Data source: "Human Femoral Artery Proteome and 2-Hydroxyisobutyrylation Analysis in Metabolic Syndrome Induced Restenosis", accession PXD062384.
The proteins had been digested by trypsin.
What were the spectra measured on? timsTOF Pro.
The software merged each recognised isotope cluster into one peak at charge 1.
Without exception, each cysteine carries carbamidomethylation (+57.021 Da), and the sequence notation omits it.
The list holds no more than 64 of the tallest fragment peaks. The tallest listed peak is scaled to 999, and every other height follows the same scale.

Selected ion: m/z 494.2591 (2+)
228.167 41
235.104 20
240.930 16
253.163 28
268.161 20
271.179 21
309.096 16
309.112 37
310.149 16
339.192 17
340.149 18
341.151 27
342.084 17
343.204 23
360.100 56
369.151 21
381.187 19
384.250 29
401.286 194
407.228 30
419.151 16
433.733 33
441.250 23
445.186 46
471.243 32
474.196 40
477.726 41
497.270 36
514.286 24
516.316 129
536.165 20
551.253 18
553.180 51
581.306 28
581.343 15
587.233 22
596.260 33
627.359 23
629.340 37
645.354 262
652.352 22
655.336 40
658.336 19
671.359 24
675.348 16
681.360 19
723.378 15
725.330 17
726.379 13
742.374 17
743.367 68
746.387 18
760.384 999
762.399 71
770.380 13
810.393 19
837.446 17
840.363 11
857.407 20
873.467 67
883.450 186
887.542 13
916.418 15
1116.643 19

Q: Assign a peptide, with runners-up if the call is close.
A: NLDEDLIR, probability 98%

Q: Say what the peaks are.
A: 271.179: y2-NH3 | 401.286: y3 | 471.243: int(EDLI) | 516.316: y4 | 587.233: b5 | 645.354: y5 | 742.374: y6-H2O | 743.367: y6-NH3 | 760.384: y6 | 873.467: y7

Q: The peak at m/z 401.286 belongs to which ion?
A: m/z 401.286 is assigned as y3, that is, the last 3 residues (LIR), charge 1+.